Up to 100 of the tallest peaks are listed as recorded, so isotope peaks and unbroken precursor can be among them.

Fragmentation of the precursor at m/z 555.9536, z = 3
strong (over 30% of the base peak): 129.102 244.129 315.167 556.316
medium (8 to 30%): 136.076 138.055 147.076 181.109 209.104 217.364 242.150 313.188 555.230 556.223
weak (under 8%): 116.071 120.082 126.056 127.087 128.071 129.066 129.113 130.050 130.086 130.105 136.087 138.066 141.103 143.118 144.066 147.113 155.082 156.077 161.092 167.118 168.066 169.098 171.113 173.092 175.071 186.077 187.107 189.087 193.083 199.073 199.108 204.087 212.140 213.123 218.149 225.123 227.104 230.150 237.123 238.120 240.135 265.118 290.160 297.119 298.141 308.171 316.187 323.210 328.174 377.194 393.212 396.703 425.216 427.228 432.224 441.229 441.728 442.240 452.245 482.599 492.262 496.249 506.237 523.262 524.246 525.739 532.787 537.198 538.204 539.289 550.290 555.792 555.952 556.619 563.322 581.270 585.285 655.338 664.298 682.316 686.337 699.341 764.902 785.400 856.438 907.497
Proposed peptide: HAVSEGTKAVTKYTSS
Assignment confidence: confident
Monoisotopic mass: 1664.8370 Da; Observed mass: 1664.839 Da; Order taken from the database: S4-E5, K12-T14
Assigned peaks: 136.076 Y immonium | 175.071 y2-H2O | 181.109 a2 | 193.083 y2 | 209.104 b2 | 290.160 b3-H2O | 308.171 b3 | 377.194 b4-H2O | 393.212 y7++ | 396.703 b8-H2O++ | 432.224 b9-H2O++ | 441.229 b9++ | 441.728 b9++ 13C | 496.249 a5 | 506.237 b5-H2O | 524.246 b5 | 555.952 parent+++ | 581.270 b6 | 585.285 y5 | 664.298 b7-H2O | 682.316 b7 | 686.337 y6 | 764.902 y15++ | 785.400 y7 | 856.438 y8

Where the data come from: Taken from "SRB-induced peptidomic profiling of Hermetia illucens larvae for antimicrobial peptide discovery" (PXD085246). Organism: Hermetia illucens. The sample: material: whole larvae; time: fifth-instar larvae, 24 h after challenge; treatment: untreated control; extract: 8 M urea lysate, ultrafiltration filtrate (peptides). Note that the peptides were measured with no protease digestion. Fragment spectra were generated by HCD and measured on Q Exactive HF-X.